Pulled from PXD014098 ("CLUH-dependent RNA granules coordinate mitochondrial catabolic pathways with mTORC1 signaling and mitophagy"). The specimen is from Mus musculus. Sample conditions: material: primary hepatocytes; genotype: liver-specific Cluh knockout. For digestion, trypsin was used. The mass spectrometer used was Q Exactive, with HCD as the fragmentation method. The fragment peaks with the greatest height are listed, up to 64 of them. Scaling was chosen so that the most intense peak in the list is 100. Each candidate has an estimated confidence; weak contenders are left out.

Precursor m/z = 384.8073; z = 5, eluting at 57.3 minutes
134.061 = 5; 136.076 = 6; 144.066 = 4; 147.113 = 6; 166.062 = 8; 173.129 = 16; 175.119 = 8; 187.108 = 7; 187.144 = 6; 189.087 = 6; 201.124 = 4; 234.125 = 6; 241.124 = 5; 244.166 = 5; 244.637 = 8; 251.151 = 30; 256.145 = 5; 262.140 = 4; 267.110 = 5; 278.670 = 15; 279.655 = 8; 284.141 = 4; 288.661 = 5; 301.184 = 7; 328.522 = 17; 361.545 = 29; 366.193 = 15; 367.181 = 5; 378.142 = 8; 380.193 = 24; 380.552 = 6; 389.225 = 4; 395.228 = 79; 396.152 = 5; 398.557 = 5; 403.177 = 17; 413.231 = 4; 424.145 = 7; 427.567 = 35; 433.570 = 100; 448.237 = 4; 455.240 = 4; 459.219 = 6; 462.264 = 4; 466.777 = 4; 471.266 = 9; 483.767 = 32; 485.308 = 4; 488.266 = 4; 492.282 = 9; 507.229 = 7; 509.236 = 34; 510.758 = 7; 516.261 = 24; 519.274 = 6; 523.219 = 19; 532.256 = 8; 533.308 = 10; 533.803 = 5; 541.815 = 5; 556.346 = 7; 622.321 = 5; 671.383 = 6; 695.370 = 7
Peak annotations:
  175.119 y1
  278.670 y4 2+
  492.282 y8 2+
  328.522 y8 3+
  541.815 y9 2+
  361.545 y9 3+
  395.228 y10 3+
  433.570 y11 3+
  471.266 y12 3+
  251.151 b2
  380.193 b3
  509.236 b4
  622.321 b5
  483.767 y8-NH3 2+
  173.129 internal TV-CO
  201.124 internal TV
  267.110 internal HE
  378.142 internal HEE-H2O
  396.152 internal HEE
Candidate peptides:
1) IHEELDTVVGRDRQPR - 99%
Chemical formula: C80H134N28O27
Theoretical neutral mass: 1918.9973 Da
Precursor error: +1.5 ppm
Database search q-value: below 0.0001
From protein: Cytochrome P450 1A2 (Cyp1a2, P00186)
Measured neutral mass: 1919.000 Da
Stretches of unproven order: I1-H2, V9-D12, R13-P15